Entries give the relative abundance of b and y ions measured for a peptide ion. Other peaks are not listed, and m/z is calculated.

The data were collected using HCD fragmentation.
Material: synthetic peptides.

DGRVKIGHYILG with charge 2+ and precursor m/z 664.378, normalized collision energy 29
```
173.0557/1 b2
189.1234/4 y2
302.2074/1 y3
329.1568/2 b3
432.2459/7 b8²⁺
465.2708/1 y4
513.7776/52 b9²⁺
556.3202/50 b5
570.3196/100 b10²⁺
606.8642/12 y11²⁺
626.8617/70 b11²⁺
659.3511/2 y6
669.4042/4 b6
726.4257/2 b7
863.4846/5 b8
1026.5480/4 b9
1139.6320/1 b10
```

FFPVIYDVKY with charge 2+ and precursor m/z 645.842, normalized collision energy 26
```
182.0812/2 y1
295.1441/15 b2
310.1761/3 y2
392.1969/2 b3
400.7131/1 y6²⁺
409.2445/6 y3
450.2473/1 y7²⁺
491.2653/2 b4
498.7737/100 y8²⁺
524.2715/2 y4
572.3079/4 y9²⁺
604.3494/1 b5
767.4127/1 b6
800.4189/11 y6
882.4396/1 b7
899.4873/3 y7
981.5081/1 b8
996.5400/40 y8
1109.6030/1 b9
1143.6085/1 y9
```

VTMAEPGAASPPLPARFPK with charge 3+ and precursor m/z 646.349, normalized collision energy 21
```
201.1234/18 b2
403.2010/3 b4
511.8109/6 y9²⁺
532.2435/12 b5
555.3269/2 y10²⁺
654.8748/3 y13²⁺
703.4012/100 y14²⁺
715.4250/3 y6
767.9225/34 y15²⁺
803.4410/34 y16²⁺
868.9612/53 y17²⁺
919.4851/12 y18²⁺
1022.6146/3 y9
```

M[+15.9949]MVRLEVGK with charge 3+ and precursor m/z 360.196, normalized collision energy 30
```
147.1128/84 y1
204.1343/94 y2
303.2027/35 y3
351.2189/33 y6²⁺
400.7531/100 y7²⁺
432.2453/10 y4
466.2733/30 y8²⁺
545.3293/13 y5
```

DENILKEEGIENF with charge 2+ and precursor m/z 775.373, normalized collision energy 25
```
166.0863/37 y1
245.0768/41 b2
280.1292/100 y2
359.1198/100 b3
409.1718/40 y3
472.2038/78 b4
514.7484/7 b9²⁺
522.2559/4 y4
539.7744/1 y9²⁺
571.2904/17 b10²⁺
579.2773/10 y5
585.2878/33 b5
635.8117/17 b11²⁺
653.3379/3 y11²⁺
692.8332/11 b12²⁺
708.3199/4 y6
713.3828/3 b6
837.3625/7 y7
842.4254/17 b7
965.4575/40 y8
971.4680/34 b8
1028.4895/34 b9
1078.5415/56 y9
1141.5735/53 b10
1191.6256/7 y10
1270.6161/44 b11
1305.6685/5 y11
1384.6591/4 b12
```

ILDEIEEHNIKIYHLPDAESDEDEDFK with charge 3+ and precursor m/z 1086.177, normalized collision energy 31
```
147.1128/13 y1
227.1754/17 b2
294.1812/44 y2
342.2024/17 b3
409.2082/12 y3
471.2449/38 b4
538.2507/16 y4
584.3290/3 b5
653.2777/6 y5
698.7729/7 y12²⁺
713.3716/7 b6
782.3203/13 y6
823.8445/3 y14²⁺
842.4142/2 b7
874.4543/39 b14²⁺
897.3472/2 y7
905.3761/3 y15²⁺
930.9963/77 b15²⁺
979.4731/10 b8
984.3793/14 y8
1037.0363/6 b17²⁺
1093.5160/13 b9
1113.4219/6 y9
1139.5292/3 y19²⁺
1184.4590/18 y10
1206.6001/18 b10
1208.0586/6 y20²⁺
1272.5798/7 y21²⁺
1299.4860/8 y11
1334.6951/3 b11
1337.1012/3 y22²⁺
1396.5387/100 y12
1447.7792/3 b12
1509.6227/13 y13
1610.8424/4 b13
```

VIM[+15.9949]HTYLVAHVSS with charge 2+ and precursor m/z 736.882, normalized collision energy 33
```
106.0499/1 y1
193.0819/8 y2
213.1598/37 b2
292.1503/5 y3
360.1952/29 b3
429.2092/34 y4
437.7282/5 b7²⁺
438.2347/2 y8²⁺
487.2624/8 b8²⁺
497.2541/13 b4
500.2463/22 y5
522.7809/5 b9²⁺
557.2880/9 y10²⁺
591.3104/64 b10²⁺
598.3018/25 b5
599.3148/16 y6
630.8057/12 y11²⁺
640.8446/11 b11²⁺
684.3607/8 b12²⁺
687.3477/5 y12²⁺
712.3988/6 y7
761.3651/33 b6
874.4492/41 b7
875.4622/22 y8
973.5176/41 b8
976.5098/15 y9
1044.5547/100 b9
1113.5687/18 y10
1181.6135/2 b10
1260.6041/4 y11
```

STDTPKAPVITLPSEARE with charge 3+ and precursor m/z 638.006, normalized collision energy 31
```
148.0604/2 y1
189.0870/4 b2
304.1139/1 b3
304.1616/1 y2
344.6667/24 y6²⁺
375.1987/6 y3
399.7032/7 b8²⁺
401.2087/2 y7²⁺
405.1616/4 b4
449.2375/1 b9²⁺
502.2144/1 b5
504.2412/2 y4
505.7795/1 b10²⁺
556.3033/4 b11²⁺
591.2733/9 y5
630.3093/1 b6
688.3260/100 y6
701.3464/10 b7
798.3992/1 b8
801.4101/5 y7
897.4677/25 b9
902.4578/9 y8
1010.5517/7 b10
1015.5419/2 y9
1111.5994/7 b11
1224.6835/2 b12
```

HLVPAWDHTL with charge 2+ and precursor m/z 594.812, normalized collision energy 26
```
132.1019/2 y1
233.1496/6 y2
251.1503/100 b2
350.2187/69 b3
370.2085/13 y3
420.2060/3 y7²⁺
469.7402/1 y8²⁺
478.7405/33 b8²⁺
485.2354/7 y4
518.3085/2 b5
529.2643/38 b9²⁺
671.3148/6 y5
704.3879/3 b6
742.3519/3 y6
819.4148/20 b7
839.4046/95 y7
938.4730/61 y8
956.4737/6 b8
1051.5571/14 y9
1057.5214/2 b9
```

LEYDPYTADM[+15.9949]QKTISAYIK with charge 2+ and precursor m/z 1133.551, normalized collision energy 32
```
147.1128/16 y1
243.1339/53 b2
260.1969/15 y2
423.2602/15 y3
521.2242/18 b4
581.3293/26 y5
743.3845/18 y13²⁺
781.3403/12 b6
795.4611/9 y7
824.9162/9 y14²⁺
873.4426/100 y15²⁺
923.5560/13 y8
930.9561/10 y16²⁺
1198.6500/8 y10
1313.6770/11 y11
1384.7141/14 y12
1485.7617/9 y13
```

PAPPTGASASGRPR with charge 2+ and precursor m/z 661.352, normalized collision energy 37
```
169.0972/7 b2
175.1190/2 y1
266.1499/1 b3
272.1717/4 y2
429.7307/1 y9²⁺
480.2545/2 y10²⁺
528.7809/23 y11²⁺
572.3263/2 y5
577.3073/100 y12²⁺
612.8258/8 y13²⁺
643.3634/2 y6
730.3954/2 y7
801.4326/1 y8
858.4540/4 y9
959.5017/4 y10
1056.5544/11 y11
1153.6073/2 y12
```